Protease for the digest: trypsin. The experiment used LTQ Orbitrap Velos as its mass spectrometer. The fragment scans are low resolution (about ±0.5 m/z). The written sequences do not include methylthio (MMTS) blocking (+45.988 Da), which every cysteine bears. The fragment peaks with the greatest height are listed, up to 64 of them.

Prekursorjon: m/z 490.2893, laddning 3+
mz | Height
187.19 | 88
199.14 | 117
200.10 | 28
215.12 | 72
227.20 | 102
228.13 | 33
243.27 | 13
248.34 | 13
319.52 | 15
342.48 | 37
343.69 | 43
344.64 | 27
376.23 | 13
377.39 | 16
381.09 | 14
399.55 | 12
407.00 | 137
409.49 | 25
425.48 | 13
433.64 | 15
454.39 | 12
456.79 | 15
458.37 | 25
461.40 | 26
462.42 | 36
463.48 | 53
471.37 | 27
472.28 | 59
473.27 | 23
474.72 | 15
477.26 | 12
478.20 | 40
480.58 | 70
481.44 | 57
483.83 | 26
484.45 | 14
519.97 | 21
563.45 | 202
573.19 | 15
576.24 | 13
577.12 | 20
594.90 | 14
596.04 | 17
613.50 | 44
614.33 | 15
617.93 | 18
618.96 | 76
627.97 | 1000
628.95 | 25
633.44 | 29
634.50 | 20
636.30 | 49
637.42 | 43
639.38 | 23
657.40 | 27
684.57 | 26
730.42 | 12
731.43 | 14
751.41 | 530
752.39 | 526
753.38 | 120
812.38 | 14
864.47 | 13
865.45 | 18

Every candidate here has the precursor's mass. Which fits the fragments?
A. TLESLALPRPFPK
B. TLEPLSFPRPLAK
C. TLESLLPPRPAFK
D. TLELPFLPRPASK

C
Ion matches (b and y): 8 for A, 6 for B, 12 for C and 8 for D.

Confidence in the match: confident
Peak annotations: a2 at 187.19, b2 at 215.12, y7^2 at 407.00, y4 at 462.42, y8^2 at 463.48, y9^2 at 519.97, y10^2 at 563.45, y11^2 at 627.97, b6-H2O at 639.38, b6 at 657.40, y12^2 at 684.57